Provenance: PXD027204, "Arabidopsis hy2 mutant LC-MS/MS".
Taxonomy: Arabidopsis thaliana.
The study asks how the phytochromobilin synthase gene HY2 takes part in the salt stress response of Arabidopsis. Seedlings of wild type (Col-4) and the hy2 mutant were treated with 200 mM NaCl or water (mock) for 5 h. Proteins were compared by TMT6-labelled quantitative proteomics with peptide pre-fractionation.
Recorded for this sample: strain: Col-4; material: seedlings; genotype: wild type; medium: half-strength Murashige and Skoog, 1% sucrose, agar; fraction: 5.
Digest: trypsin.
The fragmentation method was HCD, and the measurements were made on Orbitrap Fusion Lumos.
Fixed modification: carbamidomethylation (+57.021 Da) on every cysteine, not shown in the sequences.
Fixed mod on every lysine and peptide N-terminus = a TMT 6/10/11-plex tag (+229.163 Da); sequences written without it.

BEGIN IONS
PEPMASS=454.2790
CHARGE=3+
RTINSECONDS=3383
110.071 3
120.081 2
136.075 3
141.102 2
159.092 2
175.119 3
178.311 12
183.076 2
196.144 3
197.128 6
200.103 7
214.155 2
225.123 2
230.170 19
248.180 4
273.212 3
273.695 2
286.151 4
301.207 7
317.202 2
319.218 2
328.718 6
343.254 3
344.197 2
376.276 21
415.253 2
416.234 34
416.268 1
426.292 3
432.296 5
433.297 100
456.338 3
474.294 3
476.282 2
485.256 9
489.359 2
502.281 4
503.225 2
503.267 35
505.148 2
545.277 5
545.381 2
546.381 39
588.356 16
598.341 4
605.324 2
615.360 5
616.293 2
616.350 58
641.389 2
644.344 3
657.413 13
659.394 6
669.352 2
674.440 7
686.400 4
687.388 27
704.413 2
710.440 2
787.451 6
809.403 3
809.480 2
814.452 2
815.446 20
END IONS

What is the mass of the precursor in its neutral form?
The expression (m/z − 1.00728) × 3 evaluates to 1359.815 Da.

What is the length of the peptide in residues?
Residues: 9.

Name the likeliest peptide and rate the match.
AN[Deamidated]SLAQLGK
ID confidence: confident, 99%

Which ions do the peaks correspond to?
433.297: y2+
616.350: b4+
546.381: y3+
503.267: b3+
416.234: b2+
687.388: b5+
376.276: y1+
815.446: b6+
230.170: intact tag
588.356: a4+
657.413: y4-NH3+
485.256: b3-H2O+
200.103: int AQ
674.440: y4+
301.207: b1+
787.451: a6+
659.394: a5+
598.341: b4-H2O+
273.212: a1+
273.695: y3++
416.268: y2-NH3+

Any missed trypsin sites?
Zero.

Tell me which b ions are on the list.
b1, b2, b3, b4, b5 and b6.

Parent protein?
Fructose-bisphosphate aldolase 1, chloroplastic (FBA1, Q9SJU4), residues 370 to 378 (other genes whose proteins hold it: 4).